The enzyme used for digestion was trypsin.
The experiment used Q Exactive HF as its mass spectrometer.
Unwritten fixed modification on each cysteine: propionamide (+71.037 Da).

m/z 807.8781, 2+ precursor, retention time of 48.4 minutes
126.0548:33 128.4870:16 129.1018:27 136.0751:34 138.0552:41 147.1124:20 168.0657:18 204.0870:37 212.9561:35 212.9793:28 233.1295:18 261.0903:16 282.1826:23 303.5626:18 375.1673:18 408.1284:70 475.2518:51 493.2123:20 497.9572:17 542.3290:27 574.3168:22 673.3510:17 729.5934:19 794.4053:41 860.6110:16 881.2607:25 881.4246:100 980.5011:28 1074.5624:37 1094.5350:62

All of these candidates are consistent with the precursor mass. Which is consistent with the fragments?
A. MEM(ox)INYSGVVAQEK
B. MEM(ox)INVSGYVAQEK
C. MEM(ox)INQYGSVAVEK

Answer: B
Matched ions (b and y): 7 for A, 9 for B and 5 for C.

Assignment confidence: 98%
Marked peaks: y1 = 147.1124, y4 = 475.2518, y5 = 574.3168, y7 = 794.4053, y8 = 881.4246, y9 = 980.5011, y10 = 1094.5350, b2 = 261.0903, b3 = 408.1284, y1-H2O = 129.1018, int(M(ox)IN) = 375.1673, Imm-Y = 136.0751